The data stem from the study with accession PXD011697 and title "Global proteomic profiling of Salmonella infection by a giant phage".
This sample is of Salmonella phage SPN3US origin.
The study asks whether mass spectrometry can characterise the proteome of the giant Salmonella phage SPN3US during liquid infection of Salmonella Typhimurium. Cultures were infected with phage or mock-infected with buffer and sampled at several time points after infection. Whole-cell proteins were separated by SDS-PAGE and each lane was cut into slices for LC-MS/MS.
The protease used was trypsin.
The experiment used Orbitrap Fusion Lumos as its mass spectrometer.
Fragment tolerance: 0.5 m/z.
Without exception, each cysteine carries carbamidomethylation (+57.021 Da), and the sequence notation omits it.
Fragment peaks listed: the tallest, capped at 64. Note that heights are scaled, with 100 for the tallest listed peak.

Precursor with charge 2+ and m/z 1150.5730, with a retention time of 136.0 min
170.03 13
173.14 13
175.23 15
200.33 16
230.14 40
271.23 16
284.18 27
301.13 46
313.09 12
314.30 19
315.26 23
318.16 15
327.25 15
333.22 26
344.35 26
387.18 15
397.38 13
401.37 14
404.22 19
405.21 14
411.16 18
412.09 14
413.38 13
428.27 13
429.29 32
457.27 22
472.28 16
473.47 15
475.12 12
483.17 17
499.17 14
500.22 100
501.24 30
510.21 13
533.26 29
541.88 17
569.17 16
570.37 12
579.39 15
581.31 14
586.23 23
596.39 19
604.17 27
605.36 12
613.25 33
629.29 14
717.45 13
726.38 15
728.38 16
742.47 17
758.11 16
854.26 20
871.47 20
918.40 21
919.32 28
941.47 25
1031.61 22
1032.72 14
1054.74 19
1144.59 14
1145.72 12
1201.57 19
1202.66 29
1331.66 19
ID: NDAQAIEEVEGLLSNIAEAWK
Probability correct: 99%
PTMs: none
Calculated monoisotopic mass: 2299.1332 Da
Matched intensity: 50%
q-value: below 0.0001
Measured neutral mass: 2299.131 Da
Interpreted peaks:
333.22 y2
404.22 y3
533.26 y4
717.45 y6
918.40 y8
1031.61 y9
1144.59 y10
1201.57 y11
230.14 b2
301.13 b3
429.29 b4
500.22 b5
613.25 b6
742.47 b7
871.47 b8
315.26 y2-H2O
387.18 y3-NH3
284.18 b3-NH3
411.16 b4-H2O
483.17 b5-NH3
854.26 b8-NH3
472.28 a5
501.24 b5 isotope
1032.72 y9 isotope
1145.72 y10 isotope